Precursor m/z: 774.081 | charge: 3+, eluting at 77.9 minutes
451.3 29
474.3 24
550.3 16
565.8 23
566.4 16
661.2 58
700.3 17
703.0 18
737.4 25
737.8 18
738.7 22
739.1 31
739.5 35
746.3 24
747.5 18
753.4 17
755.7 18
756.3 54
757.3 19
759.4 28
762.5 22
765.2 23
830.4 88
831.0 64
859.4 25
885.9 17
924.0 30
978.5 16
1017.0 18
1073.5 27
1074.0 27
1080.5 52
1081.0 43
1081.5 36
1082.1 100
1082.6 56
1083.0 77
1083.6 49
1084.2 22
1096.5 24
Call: (+304.21)-AVADGELTEERIEESVLR, probability 90%
Mods: a TMTpro tag on the N-terminus | Chemical formula: C92[13C]7H167N25[15N]2O36 | Monoisotopic mass: 2319.2243 Da | Matched intensity: 25% | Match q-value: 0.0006 | Protein's organism: Streptomyces formicae
Identified fragments: [(474.3, "y4"), (565.8, "y9++"), (661.2, "b4"), (700.3, "b5-H2O"), (737.4, "y12++"), (738.7, "b11++"), (830.4, "y14++"), (859.4, "b13++"), (1017.0, "b16++"), (1074.0, "b17++")]

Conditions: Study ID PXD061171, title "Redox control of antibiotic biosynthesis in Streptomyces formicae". The biological material was derived from Streptomyces formicae. Sample conditions: material: whole-cell biomass; medium: SFM agar; time: 5 days growth. Proteins were proteolysed with trypsin. Instrument used: Orbitrap Eclipse. Fragmentation used: CID. Fragment m/z values are accurate only to about 0.5.